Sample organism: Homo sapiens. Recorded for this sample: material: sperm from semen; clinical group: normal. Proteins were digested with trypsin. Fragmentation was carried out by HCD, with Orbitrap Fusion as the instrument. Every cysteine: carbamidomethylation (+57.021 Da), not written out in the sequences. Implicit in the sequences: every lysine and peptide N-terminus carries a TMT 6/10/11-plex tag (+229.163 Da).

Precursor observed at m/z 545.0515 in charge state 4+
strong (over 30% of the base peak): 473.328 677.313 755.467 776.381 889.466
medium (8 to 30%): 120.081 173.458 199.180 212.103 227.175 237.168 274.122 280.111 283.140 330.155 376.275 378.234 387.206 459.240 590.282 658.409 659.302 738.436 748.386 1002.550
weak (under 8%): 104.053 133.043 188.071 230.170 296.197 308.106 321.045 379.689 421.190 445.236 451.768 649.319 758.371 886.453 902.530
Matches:
#1 DNMSVILICFPNAPK	0.99
Modified residues: only the fixed ones
Elemental formula: C92[13C]8H163N21[15N]2O26S2
Precursor mass error: -1.0 ppm
Explained intensity: 91%
Species: Homo sapiens
Residues the ladder does not order: D1-N2, I8-C9, N12-A13
Ion assignments: 376.275 y1; 473.328 y2; 237.168 y2++; 658.409 y4; 755.467 y5; 378.234 y5++; 902.530 y6; 451.768 y6++; 459.240 b2; 590.282 b3; 677.313 b4; 776.381 b5; 889.466 b6; 1002.550 b7; 738.436 y5-NH3; 659.302 b4-H2O; 758.371 b5-H2O; 649.319 a4; 748.386 a5; 199.180 IL-CO internal; 212.103 PN internal; 227.175 IL internal; 274.122 IC internal; 280.111 CF-CO internal; 283.140 PNA internal; 308.106 CF internal; 387.206 LIC internal; 421.190 ICF internal; 104.053 imm M; 120.081 imm F; 133.043 imm C(cam); 230.170 cleaved tag